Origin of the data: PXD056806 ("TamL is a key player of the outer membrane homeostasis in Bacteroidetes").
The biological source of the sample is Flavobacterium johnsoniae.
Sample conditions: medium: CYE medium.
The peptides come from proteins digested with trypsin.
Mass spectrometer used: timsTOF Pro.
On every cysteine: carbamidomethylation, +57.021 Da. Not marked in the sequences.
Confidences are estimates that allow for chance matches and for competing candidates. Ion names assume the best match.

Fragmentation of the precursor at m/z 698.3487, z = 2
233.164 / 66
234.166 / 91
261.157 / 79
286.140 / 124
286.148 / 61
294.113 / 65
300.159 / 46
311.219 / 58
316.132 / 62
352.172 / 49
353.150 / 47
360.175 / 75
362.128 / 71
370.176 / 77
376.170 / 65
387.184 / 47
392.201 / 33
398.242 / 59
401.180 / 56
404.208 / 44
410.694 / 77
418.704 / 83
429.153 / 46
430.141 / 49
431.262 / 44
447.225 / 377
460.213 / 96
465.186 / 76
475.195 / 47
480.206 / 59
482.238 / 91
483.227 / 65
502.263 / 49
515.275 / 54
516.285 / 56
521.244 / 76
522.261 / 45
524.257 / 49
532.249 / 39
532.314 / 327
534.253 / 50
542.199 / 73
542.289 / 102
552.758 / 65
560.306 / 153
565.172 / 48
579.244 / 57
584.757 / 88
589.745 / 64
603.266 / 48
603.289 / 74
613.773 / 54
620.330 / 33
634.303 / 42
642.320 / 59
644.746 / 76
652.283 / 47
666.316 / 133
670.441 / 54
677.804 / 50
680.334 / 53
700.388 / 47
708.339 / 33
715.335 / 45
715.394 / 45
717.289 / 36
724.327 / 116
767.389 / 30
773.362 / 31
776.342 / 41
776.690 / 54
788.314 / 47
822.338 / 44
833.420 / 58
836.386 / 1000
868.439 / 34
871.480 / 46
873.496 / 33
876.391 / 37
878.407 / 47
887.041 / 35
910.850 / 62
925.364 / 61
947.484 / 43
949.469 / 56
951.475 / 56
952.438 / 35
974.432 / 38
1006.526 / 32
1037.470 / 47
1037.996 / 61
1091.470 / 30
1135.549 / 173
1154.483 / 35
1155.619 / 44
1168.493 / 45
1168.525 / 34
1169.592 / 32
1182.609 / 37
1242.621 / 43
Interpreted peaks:
  482.238 y4
  370.176 y6 2+
  836.386 y7
  418.704 y7 2+
  949.469 y8
  1135.549 y10
  261.157 b2
  447.225 b4
  560.306 b5
  542.289 b5-H2O
  233.164 a2
  532.314 a5
Sequence: IFEGIPQESYGR - 0.90
Modifications: none
Formula: C63H94N16O20
Monoisotopic mass: 1394.6830 Da
Precursor error: -0.1 ppm
Bonds covered: 5 of 11
Protein's organism: Flavobacterium johnsoniae
Stretches of unproven order: I1-F2, E3-G4, Q7-E8, S9-R12